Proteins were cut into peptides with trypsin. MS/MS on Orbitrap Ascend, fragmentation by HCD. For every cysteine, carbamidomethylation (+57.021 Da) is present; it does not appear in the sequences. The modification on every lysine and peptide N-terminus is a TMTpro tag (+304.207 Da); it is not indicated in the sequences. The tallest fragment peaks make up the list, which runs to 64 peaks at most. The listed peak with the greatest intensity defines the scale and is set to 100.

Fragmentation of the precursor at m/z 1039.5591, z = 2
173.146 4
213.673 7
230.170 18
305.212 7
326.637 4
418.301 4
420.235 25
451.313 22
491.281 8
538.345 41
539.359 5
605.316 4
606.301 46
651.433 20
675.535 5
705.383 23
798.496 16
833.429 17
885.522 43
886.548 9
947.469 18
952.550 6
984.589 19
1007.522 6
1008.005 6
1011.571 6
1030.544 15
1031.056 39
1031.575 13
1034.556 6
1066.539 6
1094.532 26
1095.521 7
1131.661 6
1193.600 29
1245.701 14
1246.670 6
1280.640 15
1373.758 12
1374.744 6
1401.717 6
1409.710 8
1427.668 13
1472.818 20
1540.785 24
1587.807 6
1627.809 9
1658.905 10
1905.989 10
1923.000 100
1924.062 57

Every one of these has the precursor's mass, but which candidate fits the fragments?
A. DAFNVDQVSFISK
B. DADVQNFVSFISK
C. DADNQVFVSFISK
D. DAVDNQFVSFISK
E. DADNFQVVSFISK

B

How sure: 99%
Identified fragments: {"305.212": "whole tag", "420.235": "b1", "451.313": "y1", "491.281": "b2", "538.345": "y2", "606.301": "b3", "651.433": "y3", "705.383": "b4", "798.496": "y4", "833.429": "b5", "885.522": "y5", "947.469": "b6", "984.589": "y6", "1030.544": "p-H2O^2", "1031.056": "p-NH3^2", "1066.539": "a7", "1094.532": "b7", "1131.661": "y7", "1193.600": "b8", "1245.701": "y8", "1280.640": "b9", "1373.758": "y9", "1409.710": "b10-H2O", "1472.818": "y10", "1540.785": "b11", "1627.809": "b12", "1658.905": "y12"}